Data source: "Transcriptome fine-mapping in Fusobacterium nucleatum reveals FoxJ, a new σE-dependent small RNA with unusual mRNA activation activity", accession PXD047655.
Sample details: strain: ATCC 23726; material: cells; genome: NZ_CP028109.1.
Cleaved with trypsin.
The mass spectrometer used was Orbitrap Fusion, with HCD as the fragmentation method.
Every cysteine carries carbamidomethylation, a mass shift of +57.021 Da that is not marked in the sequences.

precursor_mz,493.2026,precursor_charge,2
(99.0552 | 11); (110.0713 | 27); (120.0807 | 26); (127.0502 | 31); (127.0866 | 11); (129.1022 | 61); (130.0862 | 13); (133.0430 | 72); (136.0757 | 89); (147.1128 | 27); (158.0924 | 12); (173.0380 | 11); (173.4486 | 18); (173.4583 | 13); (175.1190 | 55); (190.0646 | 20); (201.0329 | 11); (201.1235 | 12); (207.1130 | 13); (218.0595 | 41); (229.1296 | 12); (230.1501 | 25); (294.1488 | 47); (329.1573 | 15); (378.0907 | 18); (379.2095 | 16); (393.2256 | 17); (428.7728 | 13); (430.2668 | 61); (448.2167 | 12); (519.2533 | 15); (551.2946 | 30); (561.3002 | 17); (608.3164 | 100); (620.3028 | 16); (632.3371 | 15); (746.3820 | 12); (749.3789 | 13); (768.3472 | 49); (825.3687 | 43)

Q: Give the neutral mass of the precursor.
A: Neutral mass = 2 × (m/z − 1.00728) = 984.391 Da.

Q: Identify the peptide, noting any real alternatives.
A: CGCGGTFAR
Match confidence: 99%

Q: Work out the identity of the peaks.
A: imm F = 120.0807, a1 = 133.0430, y1-NH3 = 158.0924, y1 = 175.1190, a2 = 190.0646, b2 = 218.0595, y2-NH3 = 229.1296, b3 = 378.0907, y3 = 393.2256, y5 = 551.2946, y6 = 608.3164, y7 = 768.3472, y8 = 825.3687